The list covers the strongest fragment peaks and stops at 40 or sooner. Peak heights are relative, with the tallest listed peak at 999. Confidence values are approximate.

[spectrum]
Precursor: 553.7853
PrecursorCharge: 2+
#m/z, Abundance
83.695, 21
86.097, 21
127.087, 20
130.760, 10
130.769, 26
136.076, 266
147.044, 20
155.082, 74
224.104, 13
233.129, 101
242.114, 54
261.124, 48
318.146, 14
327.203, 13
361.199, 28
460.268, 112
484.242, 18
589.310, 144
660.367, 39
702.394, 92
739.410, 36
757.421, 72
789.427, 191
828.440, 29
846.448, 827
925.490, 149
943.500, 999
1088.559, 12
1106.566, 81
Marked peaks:
| m/z | ion |
|---|---|
| 361.199 | y2 |
| 460.268 | y3 |
| 589.310 | y4 |
| 702.394 | y5 |
| 789.427 | y6 |
| 846.448 | y7 |
| 943.500 | y8 |
| 261.124 | b2 |
| 318.146 | b3 |
| 828.440 | y7-18 |
| 925.490 | y8-18 |
| 233.129 | a2 |
| 1106.566 | p |
| 127.087 | int. PG-28 |
| 155.082 | int. PG |
| 224.104 | int. PGS-18 |
| 242.114 | int. PGS |
| 484.242 | int. PGSIE |
| 86.097 | immonium L/I |
| 136.076 | immonium Y |
What it could be:
1. YPGSIEVRW (99%)
Modifications: none
Error: +0.4 ppm
Intensity explained: 93%
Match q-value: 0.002
Measured neutral mass: 1105.556 Da
Order taken from the database: R8-W9

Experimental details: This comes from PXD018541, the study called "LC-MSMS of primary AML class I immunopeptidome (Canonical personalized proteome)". The sample analysed here came from Homo sapiens. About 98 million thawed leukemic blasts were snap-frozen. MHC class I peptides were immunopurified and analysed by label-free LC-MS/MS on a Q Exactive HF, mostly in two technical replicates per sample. Conditions of this sample: material: leukemic blasts; clinical group: acute myeloid leukemia; extract: MHC class I peptides. Sample preparation did not include digestion with a protease. The instrument used was Q Exactive HF.